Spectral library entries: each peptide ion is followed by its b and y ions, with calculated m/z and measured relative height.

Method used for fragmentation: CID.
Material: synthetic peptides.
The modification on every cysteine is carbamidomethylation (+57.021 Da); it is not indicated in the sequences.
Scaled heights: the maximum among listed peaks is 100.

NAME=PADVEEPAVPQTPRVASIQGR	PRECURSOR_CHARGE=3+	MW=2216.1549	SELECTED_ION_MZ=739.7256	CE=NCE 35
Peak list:
232.140	1 <y2>;
237.145	1 <y4²⁺>;
284.124	7 <b3>;
316.180	1 <y6²⁺>;
360.199	1 <y3>;
383.193	5 <b4>;
473.283	1 <y4>;
492.291	1 <y9²⁺>;
512.235	6 <b5>;
542.815	1 <y10²⁺>;
560.315	1 <y5>;
631.352	1 <y6>;
641.278	17 <b6>;
655.370	39 <y12²⁺>;
704.905	3 <y13²⁺>;
730.421	3 <y7>;
740.423	1 <y14²⁺>;
744.378	1 <b14²⁺>;
788.950	100 <y15²⁺>;
809.368	1 <b8>;
829.431	1 <b16²⁺>;
853.471	29 <y16²⁺>;
886.522	1 <y8>;
908.436	9 <b9>;
917.992	35 <y17²⁺>;
929.489	1 <b18²⁺>;
967.526	9 <y18²⁺>;
983.574	1 <y9>;
993.518	1 <b19²⁺>;
1005.489	1 <b10>;
1022.029	1 <b20²⁺>;
1084.622	1 <y10>;
1133.547	1 <b11>;
1212.681	1 <y11>;
1234.595	1 <b12>;
1309.734	1 <y12>;
1331.648	1 <b13>;
1408.802	1 <y13>;
1479.839	1 <y14>
$$$$

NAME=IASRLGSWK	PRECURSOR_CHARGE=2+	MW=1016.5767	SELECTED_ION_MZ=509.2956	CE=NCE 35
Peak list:
147.113	6 <y1>;
185.128	10 <b2>;
214.634	1 <b4²⁺>;
271.176	1 <b5²⁺>;
272.160	1 <b3>;
333.192	13 <y2>;
373.719	1 <y6²⁺>;
417.235	21 <y7²⁺>;
420.224	10 <y3>;
428.262	16 <b4>;
436.243	2 <b8²⁺>;
452.754	66 <y8²⁺>;
477.246	21 <y4>;
541.346	10 <b5>;
590.330	13 <y5>;
598.367	20 <b6>;
685.399	37 <b7>;
746.431	5 <y6>;
833.463	55 <y7>;
871.478	100 <b8>;
904.500	28 <y8>
$$$$

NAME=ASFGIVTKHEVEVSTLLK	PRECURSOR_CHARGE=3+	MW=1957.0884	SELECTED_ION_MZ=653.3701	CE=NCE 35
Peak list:
260.197	4 <y2>;
281.184	1 <y5²⁺>;
306.145	1 <b3>;
363.166	11 <b4>;
373.281	2 <y3>;
395.239	3 <y7²⁺>;
471.264	9 <b9²⁺>;
474.329	8 <y4>;
476.250	9 <b5>;
509.295	3 <y9²⁺>;
535.785	42 <b10²⁺>;
561.361	25 <y5>;
575.319	11 <b6>;
577.824	30 <y10²⁺>;
585.319	16 <b11²⁺>;
641.872	46 <y11²⁺>;
660.429	12 <y6>;
676.366	4 <b7>;
692.396	31 <y12²⁺>;
699.375	6 <b13²⁺>;
741.930	100 <y13²⁺>;
742.891	13 <b14²⁺>;
789.472	34 <y7>;
793.415	9 <b15²⁺>;
798.472	32 <y14²⁺>;
804.461	5 <b8>;
826.983	93 <y15²⁺>;
888.540	33 <y8>;
900.517	49 <y16²⁺>;
906.499	11 <b17²⁺>;
941.520	1 <b9>;
944.033	10 <y17²⁺>;
1017.583	12 <y9>;
1070.563	1 <b10>;
1154.642	10 <y10>;
1169.631	2 <b11>;
1282.737	1 <y11>;
1298.674	1 <b12>;
1383.784	1 <y12>;
1397.742	1 <b13>
$$$$

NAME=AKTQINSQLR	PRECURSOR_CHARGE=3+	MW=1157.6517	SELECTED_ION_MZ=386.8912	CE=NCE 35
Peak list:
144.605	1 <y2²⁺>;
151.097	1 <b3²⁺>;
175.119	14 <y1>;
200.139	19 <b2>;
208.634	4 <y3²⁺>;
215.126	5 <b4²⁺>;
252.150	6 <y4²⁺>;
271.668	35 <b5²⁺>;
288.203	32 <y2>;
301.187	9 <b3>;
309.172	79 <y5²⁺>;
328.690	42 <b6²⁺>;
365.714	100 <y6²⁺>;
372.206	33 <b7²⁺>;
416.262	27 <y3>;
429.246	35 <b4>;
436.235	11 <b8²⁺>;
480.267	46 <y8²⁺>;
492.777	7 <b9²⁺>;
503.294	52 <y4>;
542.330	24 <b5>;
544.315	8 <y9²⁺>;
617.337	28 <y5>;
656.373	4 <b6>;
730.421	1 <y6>;
743.405	2 <b7>;
858.479	1 <y7>;
871.463	1 <b8>
$$$$

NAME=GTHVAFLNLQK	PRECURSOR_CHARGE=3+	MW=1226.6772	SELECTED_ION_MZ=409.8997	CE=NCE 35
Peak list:
147.113	5 <y1>;
148.571	1 <b3²⁺>;
159.076	1 <b2>;
194.631	2 <y3²⁺>;
198.106	1 <b4²⁺>;
233.624	8 <b5²⁺>;
251.653	10 <y4²⁺>;
275.171	8 <y2>;
296.135	1 <b3>;
307.158	19 <b6²⁺>;
308.195	28 <y5²⁺>;
363.700	80 <b7²⁺>;
381.729	11 <y6²⁺>;
388.255	30 <y3>;
395.204	10 <b4>;
420.722	8 <b8²⁺>;
466.241	13 <b5>;
477.264	17 <b9²⁺>;
502.298	100 <y4>;
535.311	2 <y9²⁺>;
541.293	21 <b10²⁺>;
613.309	29 <b6>;
615.382	22 <y5>;
726.393	9 <b7>;
762.451	3 <y6>;
833.488	1 <y7>;
840.436	4 <b8>;
953.520	1 <b9>
$$$$

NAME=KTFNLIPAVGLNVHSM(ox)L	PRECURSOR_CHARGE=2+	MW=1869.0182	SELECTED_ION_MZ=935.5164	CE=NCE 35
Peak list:
279.137	1 <y2>;
366.169	1 <y3>;
377.218	1 <b3>;
443.263	1 <b8²⁺>;
491.261	1 <b4>;
493.260	1 <y9²⁺>;
503.228	5 <y4>;
521.308	1 <b10²⁺>;
577.305	1 <y11²⁺>;
602.297	2 <y5>;
604.345	5 <b5>;
684.406	1 <b13²⁺>;
690.389	2 <y13²⁺>;
716.340	4 <y6>;
717.429	50 <b6>;
747.411	1 <y14²⁺>;
752.935	7 <b14²⁺>;
796.451	7 <b15²⁺>;
814.482	2 <b7>;
820.945	1 <y15²⁺>;
829.424	3 <y7>;
869.969	5 <b16²⁺>;
871.469	2 <y16²⁺>;
885.519	4 <b8>;
886.445	20 <y8>;
984.588	13 <b9>;
985.514	12 <y9>;
1041.609	2 <b10>;
1056.551	2 <y10>;
1153.603	100 <y11>;
1154.693	66 <b11>;
1266.688	9 <y12>;
1268.736	3 <b12>;
1367.805	6 <b13>;
1379.771	1 <y13>;
1493.814	1 <y14>;
1504.863	2 <b14>;
1591.896	1 <b15>;
1640.883	1 <y15>;
1741.931	1 <y16>
$$$$

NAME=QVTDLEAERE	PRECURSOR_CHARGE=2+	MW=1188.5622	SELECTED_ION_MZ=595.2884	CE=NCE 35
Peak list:
228.134	9 <b2>;
304.162	36 <y2>;
329.182	6 <b3>;
431.201	5 <y7²⁺>;
433.204	29 <y3>;
444.209	3 <b4>;
481.725	55 <y8²⁺>;
504.241	93 <y4>;
521.762	100 <b9²⁺>;
531.259	2 <y9²⁺>;
557.293	9 <b5>;
633.284	82 <y5>;
686.336	9 <b6>;
746.368	22 <y6>;
757.373	2 <b7>;
861.395	15 <y7>;
886.415	10 <b8>;
962.443	63 <y8>;
1042.516	13 <b9>;
1061.511	1 <y9>
$$$$

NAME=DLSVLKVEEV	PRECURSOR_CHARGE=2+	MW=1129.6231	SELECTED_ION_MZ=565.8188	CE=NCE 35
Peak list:
229.118	51 <b2>;
247.129	15 <y2>;
302.171	1 <y5²⁺>;
316.150	17 <b3>;
376.171	6 <y3>;
378.237	1 <b7²⁺>;
408.247	1 <y7²⁺>;
415.219	17 <b4>;
442.758	7 <b8²⁺>;
451.763	9 <y8²⁺>;
475.240	13 <y4>;
507.279	62 <b9²⁺>;
528.303	36 <b5>;
603.335	45 <y5>;
656.398	9 <b6>;
716.419	100 <y6>;
755.466	20 <b7>;
815.487	29 <y7>;
884.509	76 <b8>;
902.519	82 <y8>;
1013.551	77 <b9>;
1015.603	3 <y9>
$$$$